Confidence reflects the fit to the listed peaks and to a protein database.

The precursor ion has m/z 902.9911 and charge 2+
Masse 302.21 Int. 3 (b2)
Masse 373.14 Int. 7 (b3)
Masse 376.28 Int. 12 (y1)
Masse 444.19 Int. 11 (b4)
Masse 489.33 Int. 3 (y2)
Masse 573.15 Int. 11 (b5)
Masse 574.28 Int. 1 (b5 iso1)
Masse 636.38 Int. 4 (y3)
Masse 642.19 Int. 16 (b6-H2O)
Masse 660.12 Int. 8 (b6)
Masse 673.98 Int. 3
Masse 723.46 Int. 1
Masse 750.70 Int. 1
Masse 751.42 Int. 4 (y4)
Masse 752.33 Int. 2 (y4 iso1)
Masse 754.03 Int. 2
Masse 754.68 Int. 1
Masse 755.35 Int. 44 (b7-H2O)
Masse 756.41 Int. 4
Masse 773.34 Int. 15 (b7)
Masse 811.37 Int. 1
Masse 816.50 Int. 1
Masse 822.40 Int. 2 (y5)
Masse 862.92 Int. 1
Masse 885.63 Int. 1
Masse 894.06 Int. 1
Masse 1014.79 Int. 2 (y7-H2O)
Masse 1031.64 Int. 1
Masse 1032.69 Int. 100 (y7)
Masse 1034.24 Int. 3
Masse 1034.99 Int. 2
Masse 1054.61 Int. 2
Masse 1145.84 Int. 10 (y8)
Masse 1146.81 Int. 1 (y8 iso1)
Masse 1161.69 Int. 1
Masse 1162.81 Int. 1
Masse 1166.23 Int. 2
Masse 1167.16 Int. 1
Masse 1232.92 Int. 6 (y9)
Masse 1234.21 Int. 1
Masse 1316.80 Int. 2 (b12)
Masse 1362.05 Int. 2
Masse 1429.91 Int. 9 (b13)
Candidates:
1. [Acetyl]-MQAAESLPIADFLK[TMT6plex] (almost certain)
Modified residues: acetylation on the N-terminus and a TMT 6/10/11-plex tag on K14
Precursor mass error: +1.8 ppm
Intensity explained: 89%
From protein: 5'-AMP-activated protein kinase subunit gamma-2 (PAPYR_9635, A0ABQ8U7W1)
Protein's organism: Paratrimastix pyriformis
Neutral mass: 1803.968 Da
Order taken from the database: M1-Q2, P8-I9

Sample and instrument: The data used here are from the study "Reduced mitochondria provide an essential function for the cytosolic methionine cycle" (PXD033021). The sample originates from Paratrimastix pyriformis. Differential centrifugation fractions (9 pellets plus cytosol); SP3 trypsin digestion; TMT10plex labelling; pooled and high-pH reversed-phase fractionated into 8 fractions; nanoLC on 50 cm EASY-Spray column, Orbitrap Fusion SPS-MS3. Conditions of this sample: material: cells; tmt channels: differential centrifugation subcellular fractions (LOPIT). The enzyme used for digestion was trypsin. How were the spectra acquired? On Orbitrap Fusion, using CID. MS2 resolution: low (0.5 m/z tolerance).